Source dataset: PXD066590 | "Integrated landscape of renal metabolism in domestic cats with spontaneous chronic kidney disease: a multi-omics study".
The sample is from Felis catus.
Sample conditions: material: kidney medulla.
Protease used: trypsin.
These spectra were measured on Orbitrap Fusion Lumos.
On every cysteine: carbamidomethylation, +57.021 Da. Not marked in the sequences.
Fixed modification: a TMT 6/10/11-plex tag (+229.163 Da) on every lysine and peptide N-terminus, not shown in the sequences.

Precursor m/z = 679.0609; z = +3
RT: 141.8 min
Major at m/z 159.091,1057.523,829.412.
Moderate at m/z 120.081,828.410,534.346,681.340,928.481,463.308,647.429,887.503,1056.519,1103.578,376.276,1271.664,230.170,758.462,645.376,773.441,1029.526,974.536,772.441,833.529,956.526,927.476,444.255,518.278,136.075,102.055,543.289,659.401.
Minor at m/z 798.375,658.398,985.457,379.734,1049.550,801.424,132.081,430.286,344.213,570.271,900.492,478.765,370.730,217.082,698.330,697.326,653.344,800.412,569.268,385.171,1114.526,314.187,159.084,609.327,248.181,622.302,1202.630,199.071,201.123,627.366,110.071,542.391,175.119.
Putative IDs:
1. LQSSLESEVSVLASK: confident, 98%
Modified residues: only the fixed ones
Formula: C83[13C]8H157N19[15N]2O30
Bond coverage: 10 of 14
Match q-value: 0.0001
Protein's organism: Felis catus
Order not fixed by the main ion series: L1-S4, S10-V11
Peaks accounted for: 102.055 [immonium E], 230.170 [cleaved tag], 376.276 [y1], 463.308 [y2], 534.346 [y3], 627.366 [b4-H2O], 645.376 [b4], 647.429 [y4], 758.462 [b5], 833.529 [y6], 887.503 [b6], 956.526 [b7-H2O], 974.536 [b7], 1103.578 [b8], 1271.664 [b10-H2O]